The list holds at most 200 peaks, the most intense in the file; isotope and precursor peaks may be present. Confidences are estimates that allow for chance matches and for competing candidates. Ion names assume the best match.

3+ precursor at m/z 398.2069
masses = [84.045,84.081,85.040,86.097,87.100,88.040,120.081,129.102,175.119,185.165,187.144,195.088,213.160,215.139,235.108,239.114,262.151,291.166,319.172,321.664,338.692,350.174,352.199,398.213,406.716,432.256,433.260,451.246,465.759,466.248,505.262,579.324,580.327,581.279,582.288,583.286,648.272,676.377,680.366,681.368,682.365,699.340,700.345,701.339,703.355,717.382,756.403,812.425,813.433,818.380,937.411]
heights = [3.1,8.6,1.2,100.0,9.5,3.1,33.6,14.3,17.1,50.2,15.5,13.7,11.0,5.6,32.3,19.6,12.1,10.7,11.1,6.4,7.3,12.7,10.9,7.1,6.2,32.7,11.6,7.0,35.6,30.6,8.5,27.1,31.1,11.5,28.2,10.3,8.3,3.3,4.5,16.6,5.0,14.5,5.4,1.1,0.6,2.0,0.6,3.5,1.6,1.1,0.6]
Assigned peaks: 175.119 [y1 +R], 262.151 [y2 +S], 432.256 [y4 +GL], 717.382 [y7 +GDI], 465.759 [y9++ +GR], 648.272 [b6], 818.380 [b8 +IG], 88.040 [a1], 235.108 [a2], 86.097 [L/I immonium], 120.081 [F immonium], 87.100 [L/I immonium M+1], 433.260 [y4 M+1]
First choice: DFGRGDIGLSR, probability 99%
Mods: none
Calculated monoisotopic mass: 1191.5996 Da
Precursor error: -0.6 ppm
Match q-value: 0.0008
Measured neutral mass: 1191.599 Da
Order not fixed by the main ion series: D1-F2, G3-R4, G5-D6

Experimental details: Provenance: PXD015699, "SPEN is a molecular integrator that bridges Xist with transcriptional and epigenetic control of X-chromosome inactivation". The sample was prepared from Mus musculus. Recorded for this sample: material: nuclear extract; extract: GFP-trap immunoprecipitate. The peptides come from proteins digested with trypsin. The instrument in this experiment was Q Exactive HF-X; ions were fragmented by HCD.